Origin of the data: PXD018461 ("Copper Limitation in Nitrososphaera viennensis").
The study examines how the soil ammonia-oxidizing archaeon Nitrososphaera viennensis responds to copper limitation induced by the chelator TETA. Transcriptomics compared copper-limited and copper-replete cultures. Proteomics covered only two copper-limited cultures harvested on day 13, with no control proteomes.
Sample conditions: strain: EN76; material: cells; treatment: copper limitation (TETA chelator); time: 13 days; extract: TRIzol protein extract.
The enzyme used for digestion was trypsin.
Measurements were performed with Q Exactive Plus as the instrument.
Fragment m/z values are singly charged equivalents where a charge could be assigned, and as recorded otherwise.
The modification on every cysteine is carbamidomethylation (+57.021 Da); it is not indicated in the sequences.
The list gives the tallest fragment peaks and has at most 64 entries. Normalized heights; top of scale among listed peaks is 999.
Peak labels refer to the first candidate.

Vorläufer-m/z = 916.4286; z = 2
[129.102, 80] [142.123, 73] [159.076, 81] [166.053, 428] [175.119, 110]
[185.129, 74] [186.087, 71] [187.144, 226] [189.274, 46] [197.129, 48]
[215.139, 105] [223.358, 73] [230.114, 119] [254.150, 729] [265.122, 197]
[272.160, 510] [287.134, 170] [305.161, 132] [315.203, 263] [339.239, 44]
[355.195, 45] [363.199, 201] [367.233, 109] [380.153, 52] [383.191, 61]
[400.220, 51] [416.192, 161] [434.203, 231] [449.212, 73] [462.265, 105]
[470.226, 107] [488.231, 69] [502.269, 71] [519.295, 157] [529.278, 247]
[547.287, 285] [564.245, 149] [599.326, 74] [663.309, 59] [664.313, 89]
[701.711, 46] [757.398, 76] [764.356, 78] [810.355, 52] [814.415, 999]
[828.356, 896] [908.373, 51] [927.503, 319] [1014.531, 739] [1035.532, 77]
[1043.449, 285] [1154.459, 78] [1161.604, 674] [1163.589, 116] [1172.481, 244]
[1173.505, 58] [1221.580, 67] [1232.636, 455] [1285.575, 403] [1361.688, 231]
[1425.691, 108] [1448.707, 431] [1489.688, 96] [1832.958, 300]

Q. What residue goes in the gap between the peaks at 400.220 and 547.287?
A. Gap 147.067: phenylalanine (F), residue mass 147.068.

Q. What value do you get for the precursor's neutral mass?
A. 1830.843 Da, the result of (m/z minus 1.00728) times 2.

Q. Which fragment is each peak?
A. 166.053 (y(1)), 186.087 (GAG internal), 187.144 (a(2)), 197.129 (b(2)-H2O), 215.139 (b(2)), 230.114 (TGA internal), 254.150 (b(3)-H2O), 265.122 (y(2)), 272.160 (b(3)), 287.134 (TGAG internal), 380.153 (y(3)), 400.220 (b(5)), 449.212 (PHDV internal), 519.295 (a(6)), 529.278 (b(6)-H2O), 547.287 (b(6)), 564.245 (PHDVD internal), 663.309 (PHDVDV internal), 764.356 (y(7)-CH4SO), 828.356 (y(7)), 1043.449 (y(9)), 1172.481 (y(10)), 1221.580 (b(12)-NH3), 1285.575 (y(11))

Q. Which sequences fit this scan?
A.
* ITGAGFIESQPHDVDVM(+15.99), probability 99%

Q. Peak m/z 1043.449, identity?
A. The signal at m/z 1043.449 corresponds to y(9), namely the last 9 residues (SQPHDVDVM), charge 1+.

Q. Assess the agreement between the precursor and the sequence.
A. The deviation from the calculated m/z of 916.4302 is -1.7 ppm.

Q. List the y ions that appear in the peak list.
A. y1, y2, y3, y7, y9, y10 and y11.

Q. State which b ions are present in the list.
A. b2, b3, b5 and b6.